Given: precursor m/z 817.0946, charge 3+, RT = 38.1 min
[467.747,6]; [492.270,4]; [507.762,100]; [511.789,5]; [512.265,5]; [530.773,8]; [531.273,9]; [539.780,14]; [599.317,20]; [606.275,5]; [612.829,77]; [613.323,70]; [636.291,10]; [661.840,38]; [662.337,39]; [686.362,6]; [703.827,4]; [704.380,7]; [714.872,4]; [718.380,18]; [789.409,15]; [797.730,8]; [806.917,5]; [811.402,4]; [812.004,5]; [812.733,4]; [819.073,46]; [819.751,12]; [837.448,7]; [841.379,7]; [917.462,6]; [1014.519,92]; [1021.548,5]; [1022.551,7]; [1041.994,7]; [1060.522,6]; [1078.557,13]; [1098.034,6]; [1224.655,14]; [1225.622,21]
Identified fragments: 789.41 y8, 917.46 y10, 1014.52 y11, 507.76 y11++, 1224.66 y13, 612.83 y13++, 686.36 y14++, 714.87 y15++, 806.92 y17++, 837.45 b8, 467.75 b9++, 1021.55 b10, 1078.56 b11, 539.78 b11++, 1225.62 b12, 613.32 b12++, 661.84 b13++, 718.38 b14++, 1060.52 b11-H2O, 530.77 b11-H2O++, 599.32 internal PSGFPL, 531.27 b11-H2O++ M+1, 662.34 b13++ M+1
Candidate: TIHGVITDPSGFPLPGAGVNVEGSK
Reliability: 0.90
Elemental formula: C109H173N29O35; Error: -1.2 ppm; Intensity explained: 80%; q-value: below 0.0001; Observed mass: 2448.262 Da; Residues whose order the peaks leave open: T1-D8, G16-A17, G18-K25

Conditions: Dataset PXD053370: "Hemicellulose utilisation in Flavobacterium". Sample source (organism): Flavobacterium sp. F52. Experimental condition: strain: DSM2064 (UW101); material: whole cells; medium: minimal A medium with xyloglucan. Cleaved with trypsin. These spectra were measured on Orbitrap Fusion.